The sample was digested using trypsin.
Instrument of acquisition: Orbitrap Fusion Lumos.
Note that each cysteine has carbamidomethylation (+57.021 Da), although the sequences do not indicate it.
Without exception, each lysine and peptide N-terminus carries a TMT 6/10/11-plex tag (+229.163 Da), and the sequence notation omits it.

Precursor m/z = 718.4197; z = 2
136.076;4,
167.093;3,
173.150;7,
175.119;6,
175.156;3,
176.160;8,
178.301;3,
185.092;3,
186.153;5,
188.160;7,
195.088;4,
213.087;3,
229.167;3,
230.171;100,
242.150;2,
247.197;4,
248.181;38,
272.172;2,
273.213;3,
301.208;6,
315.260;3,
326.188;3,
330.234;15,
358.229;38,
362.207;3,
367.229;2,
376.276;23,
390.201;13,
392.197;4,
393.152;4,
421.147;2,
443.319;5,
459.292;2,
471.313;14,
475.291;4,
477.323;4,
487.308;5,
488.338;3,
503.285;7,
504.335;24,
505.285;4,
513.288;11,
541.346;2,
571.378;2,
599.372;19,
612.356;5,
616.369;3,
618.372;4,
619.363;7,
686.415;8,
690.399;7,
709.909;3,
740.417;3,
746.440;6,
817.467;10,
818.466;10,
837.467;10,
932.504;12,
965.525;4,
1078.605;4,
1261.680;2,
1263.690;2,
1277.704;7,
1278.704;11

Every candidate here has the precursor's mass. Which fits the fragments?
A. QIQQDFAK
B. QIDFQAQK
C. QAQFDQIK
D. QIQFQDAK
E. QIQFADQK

Answer: E
Ion matches (b and y): 7 for A, 7 for B, 3 for C, 9 for D and 12 for E.

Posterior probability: 99%
Ion assignments: whole tag at 230.17, b1 at 358.23, y2 at 504.34, y1 at 376.28, b3 at 599.37, a1 at 330.23, b2 at 471.31, b6 at 932.50, y5 at 837.47, y3 at 619.36, y4 at 690.40, b4 at 746.44, y2-NH3 at 487.31, a2 at 443.32, y6 at 965.53, y7 at 1078.61, p-NH3^2 at 709.91, a3 at 571.38